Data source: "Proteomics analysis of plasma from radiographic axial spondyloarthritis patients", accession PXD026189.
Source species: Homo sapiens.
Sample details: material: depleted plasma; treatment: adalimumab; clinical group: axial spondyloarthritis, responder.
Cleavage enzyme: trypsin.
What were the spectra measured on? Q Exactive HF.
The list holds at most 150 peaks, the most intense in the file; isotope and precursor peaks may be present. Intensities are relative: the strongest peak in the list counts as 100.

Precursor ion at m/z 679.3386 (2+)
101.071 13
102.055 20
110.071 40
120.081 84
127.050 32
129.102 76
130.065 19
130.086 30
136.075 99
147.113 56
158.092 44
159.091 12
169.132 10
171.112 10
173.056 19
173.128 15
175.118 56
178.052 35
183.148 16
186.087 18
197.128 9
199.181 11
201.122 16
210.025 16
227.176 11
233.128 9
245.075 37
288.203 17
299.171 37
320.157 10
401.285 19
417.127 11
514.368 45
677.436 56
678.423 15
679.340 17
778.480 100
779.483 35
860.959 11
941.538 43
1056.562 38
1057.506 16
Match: GDEDYTYLILR (firm)
Modifications: none | Chemical formula: C61H92N14O21 | Theoretical neutral mass: 1356.6561 Da | Precursor mass error: +4.8 ppm | Intensity explained: 52% | Bond coverage: 9 of 10 | Organism: Homo sapiens | Observed mass: 1356.663 Da
Fragment annotation: 175.118 (y1 +R) | 288.203 (y2 +L) | 401.285 (y3 +I) | 514.368 (y4 +L) | 677.436 (y5 +Y) | 778.480 (y6 +T) | 941.538 (y7 +Y) | 1056.562 (y8 +D) | 173.056 (b2 +GD) | 417.127 (b4 +ED) | 158.092 (y1-NH3) | 199.181 (internal LI-CO) | 227.176 (internal LI) | 245.075 (internal DE) | 102.055 (immonium E) | 136.075 (immonium Y) | 779.483 (y6 iso1)